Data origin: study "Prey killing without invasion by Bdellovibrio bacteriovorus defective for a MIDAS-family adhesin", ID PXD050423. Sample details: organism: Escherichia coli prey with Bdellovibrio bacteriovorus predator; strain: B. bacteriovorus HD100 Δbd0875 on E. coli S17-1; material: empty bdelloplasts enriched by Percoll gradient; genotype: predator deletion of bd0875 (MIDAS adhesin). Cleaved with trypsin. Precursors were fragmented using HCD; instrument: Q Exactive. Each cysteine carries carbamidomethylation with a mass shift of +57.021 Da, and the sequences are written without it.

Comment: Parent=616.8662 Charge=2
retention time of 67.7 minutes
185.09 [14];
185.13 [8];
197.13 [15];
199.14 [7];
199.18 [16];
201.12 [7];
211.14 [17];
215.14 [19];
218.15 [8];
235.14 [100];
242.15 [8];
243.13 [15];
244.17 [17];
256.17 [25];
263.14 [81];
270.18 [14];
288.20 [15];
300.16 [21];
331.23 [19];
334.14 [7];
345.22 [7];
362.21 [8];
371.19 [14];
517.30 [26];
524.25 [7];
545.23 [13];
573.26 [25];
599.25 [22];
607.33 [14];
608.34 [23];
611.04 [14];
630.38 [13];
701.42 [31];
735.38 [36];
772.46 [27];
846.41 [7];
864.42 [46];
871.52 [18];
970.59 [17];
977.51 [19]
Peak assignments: y2 at 218.15, y3 at 331.23, y5 at 517.30, y6 at 630.38, y7 at 701.42, y8 at 772.46, y9 at 871.52, y10 at 970.59, b2 at 263.14, b3 at 362.21, y2-NH3 at 201.12, a2 at 235.14, int AL at 185.13, int VV at 199.14, int EL-CO at 215.14, int VAA at 242.15, int EL at 243.13, int AAL at 256.17, int VVA at 270.18, int LGE at 300.16, int ALGE at 371.19
Top hit: YVVVAALGELAK [confident, 99%]
Modified residues: none | Monoisotopic mass: 1231.7176 Da | Mass error: +0.2 ppm | Cleavages seen: 8 of 11 | Neutral mass: 1231.718 Da | Peptide ends: one end was not made by the enzyme